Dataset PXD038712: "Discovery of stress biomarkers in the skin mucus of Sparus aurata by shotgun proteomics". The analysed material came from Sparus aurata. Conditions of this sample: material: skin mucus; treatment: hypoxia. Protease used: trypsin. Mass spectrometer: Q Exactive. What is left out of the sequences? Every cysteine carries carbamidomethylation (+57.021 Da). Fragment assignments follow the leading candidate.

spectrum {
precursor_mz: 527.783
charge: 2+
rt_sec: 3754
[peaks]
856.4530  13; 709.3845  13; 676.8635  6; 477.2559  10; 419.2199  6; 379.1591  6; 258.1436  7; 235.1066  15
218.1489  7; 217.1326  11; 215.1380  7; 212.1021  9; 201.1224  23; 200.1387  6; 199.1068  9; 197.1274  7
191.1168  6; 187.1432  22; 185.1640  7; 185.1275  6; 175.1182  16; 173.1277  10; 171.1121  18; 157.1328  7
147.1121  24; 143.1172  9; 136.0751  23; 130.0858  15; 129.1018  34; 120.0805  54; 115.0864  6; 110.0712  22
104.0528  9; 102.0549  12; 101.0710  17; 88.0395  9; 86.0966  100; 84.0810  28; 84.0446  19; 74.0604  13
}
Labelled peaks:
- 147.11: y(1)
- 218.15: y(2)
- 709.38: y(6)
- 856.45: y(7)
- 477.26: y(8)^2
- 199.11: b(2)
- 129.10: y(1)-H2O
- 130.09: y(1)-NH3
- 200.14: y(2)-H2O
- 201.12: y(2)-NH3
- 74.06: a(1)
- 171.11: a(2)
- 157.13: internal-IA-CO
- 185.13: internal-IA
- 235.11: internal-FS
- 379.16: internal-SYQ
- 84.04: immonium Q-NH3
- 84.08: immonium K-NH3
- 86.10: immonium L/I
- 101.07: immonium Q
- 120.08: immonium F
- 136.08: immonium Y
First choice: TPFSYQIAK
Posterior probability: 0.99
Molecular formula: C50H75N11O14
Monoisotopic mass: 1053.5495 Da
Explained intensity: 72%
Cleavages seen: 5 of 8
From protein: Long-chain-fatty-acid--CoA ligase ACSBG2 (ACSBG2, A0A671WSG9)
Taxon: Sparus aurata
Observed mass: 1053.551 Da